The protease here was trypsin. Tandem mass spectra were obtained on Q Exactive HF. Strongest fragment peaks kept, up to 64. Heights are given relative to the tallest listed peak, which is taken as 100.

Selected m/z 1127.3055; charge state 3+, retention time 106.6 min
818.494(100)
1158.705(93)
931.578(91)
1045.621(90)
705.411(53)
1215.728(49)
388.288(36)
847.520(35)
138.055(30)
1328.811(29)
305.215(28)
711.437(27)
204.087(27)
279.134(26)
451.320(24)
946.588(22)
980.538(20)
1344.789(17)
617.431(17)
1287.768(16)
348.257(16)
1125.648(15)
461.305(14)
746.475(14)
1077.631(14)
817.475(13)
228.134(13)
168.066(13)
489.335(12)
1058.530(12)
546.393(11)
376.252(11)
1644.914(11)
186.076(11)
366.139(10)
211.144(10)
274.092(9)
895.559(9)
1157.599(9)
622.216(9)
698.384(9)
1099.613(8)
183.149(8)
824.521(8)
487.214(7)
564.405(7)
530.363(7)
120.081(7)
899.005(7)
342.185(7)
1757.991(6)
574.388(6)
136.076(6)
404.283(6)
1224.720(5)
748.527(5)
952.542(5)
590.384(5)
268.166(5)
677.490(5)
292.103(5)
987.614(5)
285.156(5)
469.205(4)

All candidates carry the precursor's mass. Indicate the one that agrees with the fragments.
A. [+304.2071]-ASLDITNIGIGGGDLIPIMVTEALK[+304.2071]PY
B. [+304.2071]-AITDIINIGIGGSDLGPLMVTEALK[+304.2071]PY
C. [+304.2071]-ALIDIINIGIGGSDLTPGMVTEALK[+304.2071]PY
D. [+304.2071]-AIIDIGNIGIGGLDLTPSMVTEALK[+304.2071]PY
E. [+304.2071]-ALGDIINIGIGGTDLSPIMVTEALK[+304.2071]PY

Candidate B. Matches (b and y ions) = 7 for A, 18 for B, 8 for C, 8 for D and 8 for E.

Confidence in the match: 0.99
Annotation: imm(Y) (136.08), int. PL-CO (183.15), int. PL (211.14), int. IN (228.13), int. LGP (268.17), y2 (279.13), int. NIG (285.16), tag ion (305.22), int. PLM (342.19), a1 (348.26), b1 (376.25), b2 (489.34), int. K[+304.2071]P (530.36), int. LK[+304.2071] (546.39), b3 (590.38), int. ALK[+304.2071] (617.43), b4 (705.41), y3 (711.44), int. EALK[+304.2071] (746.48), b5 (818.49), y4 (824.52), y5 (895.56), b6 (931.58), b7 (1045.62), y7 (1125.65), b8 (1158.71), b9 (1215.73), y8 (1224.72), b10 (1328.81), b14 (1644.91), b15 (1757.99)